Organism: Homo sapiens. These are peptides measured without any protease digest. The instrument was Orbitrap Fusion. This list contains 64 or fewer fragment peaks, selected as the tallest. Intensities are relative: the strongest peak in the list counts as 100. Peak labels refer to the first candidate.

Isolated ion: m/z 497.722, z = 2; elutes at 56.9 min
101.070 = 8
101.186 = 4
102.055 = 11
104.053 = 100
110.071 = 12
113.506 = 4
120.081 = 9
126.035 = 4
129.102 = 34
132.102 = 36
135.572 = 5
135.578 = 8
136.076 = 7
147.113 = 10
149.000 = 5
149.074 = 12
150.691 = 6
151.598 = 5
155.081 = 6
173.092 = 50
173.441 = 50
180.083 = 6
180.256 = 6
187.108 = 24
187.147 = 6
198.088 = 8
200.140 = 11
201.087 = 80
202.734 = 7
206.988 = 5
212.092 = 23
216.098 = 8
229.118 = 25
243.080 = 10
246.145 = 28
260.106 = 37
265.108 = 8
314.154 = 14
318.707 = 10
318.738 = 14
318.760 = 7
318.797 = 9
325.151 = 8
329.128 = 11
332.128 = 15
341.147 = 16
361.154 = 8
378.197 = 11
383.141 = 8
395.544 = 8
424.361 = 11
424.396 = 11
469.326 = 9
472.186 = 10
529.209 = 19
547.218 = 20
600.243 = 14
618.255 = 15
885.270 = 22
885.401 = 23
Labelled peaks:
132.102: y1+ +L
246.145: y2+ +N
201.087: b2+ +AE
332.128: b3+ +M
547.218: b5+ +QS
618.255: b6+ +A
229.118: y2-NH3+
529.209: b5-H2O+
600.243: b6-H2O+
173.092: a2+
198.088: QS-H2O internal
216.098: QS internal
260.106: MQ internal
101.070: imm Q
102.055: imm E
104.053: imm M
Peptide matches: {"AEMQSAMNL": "99%"}
PTMs: none; Molecular formula: C39H67N11O15S2; Protein's organism: Homo sapiens; Measured neutral mass: 993.429 Da; Residues the ladder does not order: A1-E2, Q4-S5